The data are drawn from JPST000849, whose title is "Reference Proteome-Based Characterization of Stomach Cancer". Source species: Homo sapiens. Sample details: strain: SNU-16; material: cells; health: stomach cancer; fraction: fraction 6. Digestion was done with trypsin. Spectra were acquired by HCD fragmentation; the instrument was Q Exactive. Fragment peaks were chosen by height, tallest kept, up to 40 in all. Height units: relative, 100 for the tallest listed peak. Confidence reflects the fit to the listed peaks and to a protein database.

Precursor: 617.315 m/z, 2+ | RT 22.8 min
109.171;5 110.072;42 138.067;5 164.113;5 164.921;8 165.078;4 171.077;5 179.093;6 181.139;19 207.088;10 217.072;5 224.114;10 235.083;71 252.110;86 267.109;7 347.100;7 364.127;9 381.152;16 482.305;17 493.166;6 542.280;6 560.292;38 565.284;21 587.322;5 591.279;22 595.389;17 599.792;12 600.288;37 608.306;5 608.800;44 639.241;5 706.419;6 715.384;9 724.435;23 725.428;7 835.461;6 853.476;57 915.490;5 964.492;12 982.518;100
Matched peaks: 181.139 y(1); 482.305 y(4); 595.389 y(5); 724.435 y(6); 853.476 y(7); 982.518 y(8); 560.292 y(9)++; 252.110 b(2); 381.152 b(3); 639.241 b(5); 164.113 y(1)-NH3; 706.419 y(6)-H2O; 835.461 y(7)-H2O; 235.083 b(2)-NH3; 364.127 b(3)-NH3; 493.166 b(4)-NH3; 224.114 a(2); 608.306 p-H2O++; 608.800 p-NH3++; 267.109 int(HE); 110.072 imm H
First choice: NHEEEISTLR[Label:13C(6)] (0.99)
PTMs: a heavy SILAC label on R10
Formula: C44[13C]6H82N16O20
Calculated mass: 1232.6093 Da
Matched intensity: 76%
Bond coverage: 7 of 9
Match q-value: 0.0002
From protein: Keratin, type I cytoskeletal 19 (KRT19, P08727)
Position in protein: 217-226
Taxon: Homo sapiens
Residues whose order the peaks leave open: S7-L9